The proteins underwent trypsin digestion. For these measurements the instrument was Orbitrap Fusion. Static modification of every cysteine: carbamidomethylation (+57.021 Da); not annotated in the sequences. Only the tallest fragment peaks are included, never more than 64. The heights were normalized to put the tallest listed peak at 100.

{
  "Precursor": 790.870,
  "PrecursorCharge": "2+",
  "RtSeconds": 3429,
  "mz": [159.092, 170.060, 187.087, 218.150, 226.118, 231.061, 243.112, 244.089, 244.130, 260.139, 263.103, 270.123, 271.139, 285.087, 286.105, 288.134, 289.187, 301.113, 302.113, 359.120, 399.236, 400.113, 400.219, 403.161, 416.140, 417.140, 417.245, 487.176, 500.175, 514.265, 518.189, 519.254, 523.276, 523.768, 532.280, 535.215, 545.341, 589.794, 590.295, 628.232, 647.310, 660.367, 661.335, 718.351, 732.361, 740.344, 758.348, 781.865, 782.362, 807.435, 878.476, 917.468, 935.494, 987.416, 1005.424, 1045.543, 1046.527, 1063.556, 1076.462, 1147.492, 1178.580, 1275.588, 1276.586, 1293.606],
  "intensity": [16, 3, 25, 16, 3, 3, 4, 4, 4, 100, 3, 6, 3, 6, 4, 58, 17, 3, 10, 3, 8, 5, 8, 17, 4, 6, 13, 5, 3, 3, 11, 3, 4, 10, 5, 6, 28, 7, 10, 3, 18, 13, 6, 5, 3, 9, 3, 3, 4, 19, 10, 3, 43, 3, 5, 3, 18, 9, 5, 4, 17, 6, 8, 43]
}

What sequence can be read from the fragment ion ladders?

A neutral mass of 1579.725 Da follows from the precursor at m/z 790.870 with charge 2+.

y series, reading in from the C-terminus, initial value water plus a proton (19.018):
y2 218.150: +199.132 = a gap that fits A + K (order open)
y3 289.187: +71.037 = A
y4 417.245: +128.058 = Q
y5 545.341: +128.096 = K
y6 660.367: +115.026 = D
y7 807.435: +147.068 = F
y8 878.476: +71.041 = A
y9 935.494: +57.018 = G
y10 1063.556: +128.062 = Q
y11 1178.580: +115.024 = D
y12 1293.606: +115.026 = D
From the last y ion to the intact peptide (MH+): 287.13 = a gap that fits M + R, or T + W (order open)

Start at 1.007 (a proton) and follow the b series from the N-terminus:
b2 288.134: +287.127 = a gap that fits M + R, or T + W (order open)
b3 403.161: +115.027 = D
b4 518.189: +115.028 = D

The steps fix <gap 287.127>DDQGAFDKQA<gap 199.132>, where a mass stands for residues that they leave open.

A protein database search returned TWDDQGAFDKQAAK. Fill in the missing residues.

The gap of 287.127 is TW, calculated 287.127.
The gap of 199.132 is AK, calculated 199.132.
Calculated mass 1579.727 Da; observed 1579.725 Da.

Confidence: confident
Annotated peaks: 159.092 is immonium W, 218.150 is y2, 231.061 is internal DD, 244.130 is internal DK, 260.139 is a2, 263.103 is internal FD, 270.123 is b2-H2O, 271.139 is internal QAA, 288.134 is b2, 289.187 is y3, 301.113 is internal DQG, 302.113 is internal WD, 359.120 is internal DDQ, 399.236 is y4-H2O, 400.219 is y4-NH3, 403.161 is b3, 416.140 is internal DDQG, 417.140 is internal WDD, 417.245 is y4, 500.175 is b4-H2O, 518.189 is b4, 519.254 is internal FDKQ, 523.276 is y10-H2O^2, 523.768 is y10-NH3^2, 532.280 is y10^2, 545.341 is y5, 589.794 is y11^2, 590.295 is y11^2 13C, 628.232 is b5-H2O, 647.310 is y12^2, 660.367 is y6, 740.344 is y13^2, 781.865 is precursor-H2O^2, 782.362 is precursor-NH3^2, 807.435 is y7, 878.476 is y8, 935.494 is y9, 1045.543 is y10-H2O, 1046.527 is y10-NH3, 1063.556 is y10, 1178.580 is y11, 1275.588 is y12-H2O, 1276.586 is y12-NH3, 1293.606 is y12